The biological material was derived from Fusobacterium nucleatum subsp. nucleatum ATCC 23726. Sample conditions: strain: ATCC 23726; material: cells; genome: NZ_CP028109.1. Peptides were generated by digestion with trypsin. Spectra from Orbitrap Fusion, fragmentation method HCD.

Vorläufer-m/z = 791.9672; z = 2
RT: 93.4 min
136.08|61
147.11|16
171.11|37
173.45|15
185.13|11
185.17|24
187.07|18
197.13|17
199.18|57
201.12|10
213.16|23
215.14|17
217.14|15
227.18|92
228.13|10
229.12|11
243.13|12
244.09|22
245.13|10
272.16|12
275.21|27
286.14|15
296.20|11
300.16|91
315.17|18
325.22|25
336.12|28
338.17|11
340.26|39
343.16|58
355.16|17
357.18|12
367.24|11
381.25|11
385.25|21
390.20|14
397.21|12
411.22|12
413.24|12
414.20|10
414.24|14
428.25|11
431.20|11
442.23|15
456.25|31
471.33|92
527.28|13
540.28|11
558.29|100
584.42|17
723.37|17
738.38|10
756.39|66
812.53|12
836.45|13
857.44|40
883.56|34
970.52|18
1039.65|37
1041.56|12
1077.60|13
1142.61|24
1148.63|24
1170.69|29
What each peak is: 147.11 -> y1; 171.11 -> b2; 228.13 -> int(GVA); 272.16 -> a3; 275.21 -> y2; 300.16 -> b3; 325.22 -> int(PVK); 385.25 -> a4; 413.24 -> b4; 431.20 -> int(GEIM); 471.33 -> y4; 584.42 -> y5; 812.53 -> y7; 883.56 -> y8; 1039.65 -> y10; 1170.69 -> y11
Interpretation: IGEIMGVAVEIPVKK 0.99
Formula: C72H127N17O20S | Share of listed intensity explained: 30% | Bond coverage: 10 of 14 | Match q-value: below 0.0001 | Protein match: Ion-translocating oxidoreductase complex subunit B (rnfB, D5RF75) | Protein positions: 85-99 | Species: Fusobacterium nucleatum | Residues the ladder does not order: I1-G2, G6-V7, V9-E10, P12-V13